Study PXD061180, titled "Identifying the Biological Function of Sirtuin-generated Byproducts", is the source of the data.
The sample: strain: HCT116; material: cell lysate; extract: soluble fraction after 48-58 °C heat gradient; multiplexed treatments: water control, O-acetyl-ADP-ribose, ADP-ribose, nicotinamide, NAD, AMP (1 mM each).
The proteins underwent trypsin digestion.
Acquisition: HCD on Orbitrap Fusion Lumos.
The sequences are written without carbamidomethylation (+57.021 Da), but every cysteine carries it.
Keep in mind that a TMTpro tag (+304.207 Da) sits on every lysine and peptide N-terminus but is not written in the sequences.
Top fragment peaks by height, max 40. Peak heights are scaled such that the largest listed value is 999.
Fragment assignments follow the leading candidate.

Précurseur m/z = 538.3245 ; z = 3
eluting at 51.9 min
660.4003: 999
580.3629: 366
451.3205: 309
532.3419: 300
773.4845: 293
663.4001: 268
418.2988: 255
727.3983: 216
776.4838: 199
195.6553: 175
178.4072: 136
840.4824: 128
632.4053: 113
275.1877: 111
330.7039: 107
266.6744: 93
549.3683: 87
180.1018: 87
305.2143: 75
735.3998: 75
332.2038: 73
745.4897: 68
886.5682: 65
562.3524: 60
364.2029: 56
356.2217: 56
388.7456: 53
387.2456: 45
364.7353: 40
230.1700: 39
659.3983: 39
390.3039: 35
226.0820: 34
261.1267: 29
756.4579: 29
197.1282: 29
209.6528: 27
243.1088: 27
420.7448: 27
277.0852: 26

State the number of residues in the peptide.
Residue count: 8.

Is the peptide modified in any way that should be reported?
Yes, this peptide carries oxidation on M6.

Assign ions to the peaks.
| m/z | ion |
|---|---|
| 243.11 | int(NQ) |
| 261.13 | int(LM(+15.99)) |
| 277.09 | int(M(+15.99)E) |
| 305.21 | cleaved tag |
| 332.20 | y3-CH4SO 2+ |
| 364.20 | y3 2+ |
| 388.75 | y4-CH4SO 2+ |
| 390.30 | a1 |
| 418.30 | b1 |
| 420.74 | y4 2+ |
| 451.32 | y1 |
| 532.34 | b2 |
| 562.35 | y2-H2O |
| 580.36 | y2 |
| 632.41 | a3 |
| 660.40 | b3 |
| 663.40 | y3-CH4SO |
| 727.40 | y3 |
| 745.49 | a4 |
| 756.46 | b4-NH3 |
| 773.48 | b4 |
| 776.48 | y4-CH4SO |
| 840.48 | y4 |
| 886.57 | b5 |

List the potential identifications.
INQILM(+15.99)EK
Confidence: 0.99
Other contenders: nothing close

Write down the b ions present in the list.
b1, b2, b3, b4 and b5.

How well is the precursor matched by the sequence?
Taking 538.3244 as the calculated m/z, the error equals +0.1 ppm.

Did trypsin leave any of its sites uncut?
None present.

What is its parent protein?
Integrator complex subunit 3 (INTS3, Q68E01), residues 126 to 133.